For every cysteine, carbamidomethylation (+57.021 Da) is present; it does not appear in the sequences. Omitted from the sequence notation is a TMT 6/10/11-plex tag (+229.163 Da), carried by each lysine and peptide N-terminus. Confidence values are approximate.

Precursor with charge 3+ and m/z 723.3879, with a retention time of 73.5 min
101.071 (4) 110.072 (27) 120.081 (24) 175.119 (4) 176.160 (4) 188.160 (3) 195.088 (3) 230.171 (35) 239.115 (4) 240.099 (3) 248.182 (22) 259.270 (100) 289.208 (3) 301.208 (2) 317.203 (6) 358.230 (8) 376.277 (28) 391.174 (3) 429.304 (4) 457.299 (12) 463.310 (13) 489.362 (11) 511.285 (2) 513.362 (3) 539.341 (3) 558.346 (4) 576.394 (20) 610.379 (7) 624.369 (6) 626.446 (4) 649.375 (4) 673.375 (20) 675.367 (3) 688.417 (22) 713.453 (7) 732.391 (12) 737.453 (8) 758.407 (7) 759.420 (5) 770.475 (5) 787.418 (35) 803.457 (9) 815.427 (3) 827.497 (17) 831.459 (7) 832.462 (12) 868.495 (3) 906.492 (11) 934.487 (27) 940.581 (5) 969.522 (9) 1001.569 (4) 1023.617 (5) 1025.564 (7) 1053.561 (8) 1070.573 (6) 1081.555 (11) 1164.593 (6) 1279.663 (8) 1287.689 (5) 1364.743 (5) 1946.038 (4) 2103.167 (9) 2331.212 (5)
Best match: AGVTDNFFM(+15.99)IGGHSLK
Probability: 99%
Alternatives: none
Mods: oxidation on M9 | Calculated mass: 2167.1502 Da | Share of listed intensity explained: 49% | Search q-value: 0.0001 | Species: Bacillus subtilis | Residues whose order the peaks leave open: none
Matched peaks:
m/z 110.072: imm(H)
m/z 120.081: imm(F)
m/z 195.088: int. GH
m/z 230.171: intact tag
m/z 301.208: b1+
m/z 358.230: b2+
m/z 376.277: y1+
m/z 429.304: a3+
m/z 457.299: b3+
m/z 489.362: y2+
m/z 558.346: b4+
m/z 576.394: y3+
m/z 673.375: b5+
m/z 713.453: y4+
m/z 759.420: a6+
m/z 770.475: y5+
m/z 787.418: b6+
m/z 827.497: y6+
m/z 906.492: a7+
m/z 934.487: b7+
m/z 940.581: y7+
m/z 1023.617: y8-CH4SO+
m/z 1053.561: a8+
m/z 1081.555: b8+
m/z 1164.593: b9-CH4SO+

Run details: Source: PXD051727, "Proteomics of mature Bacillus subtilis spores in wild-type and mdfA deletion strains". The sample derives from Bacillus subtilis PY79. enzyme=trypsin. The spectra were recorded on Orbitrap Fusion.